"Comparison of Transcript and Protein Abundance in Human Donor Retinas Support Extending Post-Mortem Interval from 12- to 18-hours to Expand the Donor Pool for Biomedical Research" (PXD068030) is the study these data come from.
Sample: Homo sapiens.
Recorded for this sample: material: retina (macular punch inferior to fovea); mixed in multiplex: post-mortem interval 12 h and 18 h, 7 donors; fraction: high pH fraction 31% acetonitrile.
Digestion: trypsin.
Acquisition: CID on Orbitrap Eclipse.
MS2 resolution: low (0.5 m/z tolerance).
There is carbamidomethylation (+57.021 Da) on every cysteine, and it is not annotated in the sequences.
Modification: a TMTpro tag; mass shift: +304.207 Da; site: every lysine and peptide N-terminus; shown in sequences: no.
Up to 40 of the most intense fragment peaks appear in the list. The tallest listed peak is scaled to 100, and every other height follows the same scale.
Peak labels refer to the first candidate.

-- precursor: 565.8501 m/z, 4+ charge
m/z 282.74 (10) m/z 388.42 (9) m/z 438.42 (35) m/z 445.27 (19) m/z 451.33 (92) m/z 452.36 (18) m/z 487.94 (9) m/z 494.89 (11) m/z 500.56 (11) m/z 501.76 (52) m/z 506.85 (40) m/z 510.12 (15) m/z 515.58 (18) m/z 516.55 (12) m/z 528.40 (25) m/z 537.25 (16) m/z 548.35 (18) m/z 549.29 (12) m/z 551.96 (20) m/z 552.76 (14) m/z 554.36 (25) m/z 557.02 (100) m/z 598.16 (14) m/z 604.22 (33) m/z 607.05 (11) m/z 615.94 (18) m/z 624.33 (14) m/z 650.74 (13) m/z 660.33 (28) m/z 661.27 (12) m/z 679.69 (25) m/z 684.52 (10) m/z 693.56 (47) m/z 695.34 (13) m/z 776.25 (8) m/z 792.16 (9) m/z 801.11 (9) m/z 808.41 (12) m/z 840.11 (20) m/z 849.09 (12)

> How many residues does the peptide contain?
The peptide is 15 residues long.

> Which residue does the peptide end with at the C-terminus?
Residue: lysine (K).

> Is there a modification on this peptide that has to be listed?
No, there is none to report.

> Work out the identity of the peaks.
y(2)^2 = 282.74 | y(5)^2 = 438.42 | y(1) = 451.33 | y(1) isotope = 452.36 | y(6)^2 = 487.94 | b(7)-18^2 = 506.85 | y(7)^2 = 551.96 | y(8)^2 = 615.94 | b(3) = 660.33 | b(3) isotope = 661.27 | b(10)-18^2 = 684.52 | b(10)^2 = 693.56 | y(12)^2 = 801.11 | b(13)-18^2 = 840.11

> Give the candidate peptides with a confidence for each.
IEIPSSVQQVPTIIK
P(correct): 99%

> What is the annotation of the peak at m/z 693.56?
m/z 693.56 is b(10)^2: the first 10 residues (IEIPSSVQQV), charge 2+.